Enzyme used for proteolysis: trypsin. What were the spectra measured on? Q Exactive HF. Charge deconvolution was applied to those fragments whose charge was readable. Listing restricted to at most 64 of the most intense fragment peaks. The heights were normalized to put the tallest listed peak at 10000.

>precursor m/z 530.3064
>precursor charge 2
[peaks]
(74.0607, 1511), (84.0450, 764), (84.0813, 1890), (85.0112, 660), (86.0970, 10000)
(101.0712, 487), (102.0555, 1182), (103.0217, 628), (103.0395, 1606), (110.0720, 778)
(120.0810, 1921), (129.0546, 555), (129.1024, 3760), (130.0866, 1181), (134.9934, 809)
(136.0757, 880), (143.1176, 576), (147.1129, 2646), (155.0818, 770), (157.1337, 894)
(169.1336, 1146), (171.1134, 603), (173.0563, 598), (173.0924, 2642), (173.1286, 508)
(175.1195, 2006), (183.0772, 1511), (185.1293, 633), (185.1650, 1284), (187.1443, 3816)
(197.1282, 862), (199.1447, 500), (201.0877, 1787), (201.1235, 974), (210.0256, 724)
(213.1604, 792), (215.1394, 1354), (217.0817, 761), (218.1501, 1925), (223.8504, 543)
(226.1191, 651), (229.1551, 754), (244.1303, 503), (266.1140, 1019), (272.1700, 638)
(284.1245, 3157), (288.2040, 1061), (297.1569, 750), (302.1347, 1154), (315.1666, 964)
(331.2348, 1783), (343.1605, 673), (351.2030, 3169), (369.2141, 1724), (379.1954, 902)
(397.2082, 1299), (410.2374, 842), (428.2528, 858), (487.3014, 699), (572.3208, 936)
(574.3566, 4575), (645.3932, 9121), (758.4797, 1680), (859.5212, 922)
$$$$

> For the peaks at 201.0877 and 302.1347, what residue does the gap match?
With a residue mass of 101.0477, threonine (T) matches the gap of 101.0470.

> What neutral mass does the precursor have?
1058.598 Da, obtained as 2 × (m/z − 1.00728).

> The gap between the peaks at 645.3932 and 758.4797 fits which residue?
For a gap of 113.0865, the match is leucine or isoleucine (L/I), with residue mass 113.0841.

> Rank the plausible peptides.
1. EATIAGSVLAK (high)

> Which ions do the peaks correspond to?
86.10: imm. L/I | 645.39: y7 | 574.36: y6 | 187.14: int(TI-CO) | 129.10: y1-H2O | 284.12: b3-H2O | 147.11: y1 | 173.09: a2 | 218.15: y2 | 84.08: imm. K-NH3 | 201.09: b2 | 331.23: y3 | 758.48: y8 | 74.06: imm. T | 183.08: b2-H2O | 215.14: int(TI) | 397.21: b4-H2O | 185.17: int(VL-CO) | 102.06: a1 | 130.09: y1-NH3 | 302.13: b3 | 201.12: y2-NH3 | 315.17: int(AGSV) | 859.52: y9 | 157.13: int(IA-CO) | 197.13: int(TI-H2O) | 213.16: int(VL) | 84.05: imm. E-H2O | 226.12: int(GSV-H2O) | 185.13: int(IA) | 244.13: int(GSV)

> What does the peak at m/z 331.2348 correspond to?
The ion observed at m/z 331.2348 is y3. It represents the last 3 residues (LAK), charge 1+.